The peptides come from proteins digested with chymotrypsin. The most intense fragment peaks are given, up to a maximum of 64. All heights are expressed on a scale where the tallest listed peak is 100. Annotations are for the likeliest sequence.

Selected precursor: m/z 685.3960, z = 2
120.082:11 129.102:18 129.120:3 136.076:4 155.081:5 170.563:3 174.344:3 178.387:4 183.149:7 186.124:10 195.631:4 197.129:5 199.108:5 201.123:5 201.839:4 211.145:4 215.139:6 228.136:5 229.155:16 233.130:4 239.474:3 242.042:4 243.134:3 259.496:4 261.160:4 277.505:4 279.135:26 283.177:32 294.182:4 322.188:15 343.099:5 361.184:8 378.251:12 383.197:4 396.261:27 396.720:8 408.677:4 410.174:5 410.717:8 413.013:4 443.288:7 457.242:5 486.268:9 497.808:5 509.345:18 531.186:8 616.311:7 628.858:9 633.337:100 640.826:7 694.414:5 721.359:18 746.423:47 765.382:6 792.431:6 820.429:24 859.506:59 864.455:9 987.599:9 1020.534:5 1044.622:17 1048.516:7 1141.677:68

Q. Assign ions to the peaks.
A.
mz,ion
322.188,y2
633.337,y5
746.423,y6
859.506,y7
987.599,y8
1044.622,y9
1141.677,y10
628.858,y11^2
383.197,b4
616.311,y5-NH3
201.123,a2
155.081,int PG
183.149,int LP-CO
186.124,int GK
197.129,int PV
211.145,int LP
283.177,int PGK
396.261,int PGKL
509.345,int PGKLL
120.082,immonium F

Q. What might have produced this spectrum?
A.
1. IDPGKLLPVDRF (prob. 99%)

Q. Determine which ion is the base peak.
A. m/z 633.337 represents y5, namely the last 5 residues (PVDRF), charge 1+.

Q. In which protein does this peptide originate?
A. Probable H/ACA ribonucleoprotein complex subunit 1-like protein (garr-1, Q9TYK1), residues 134 to 145.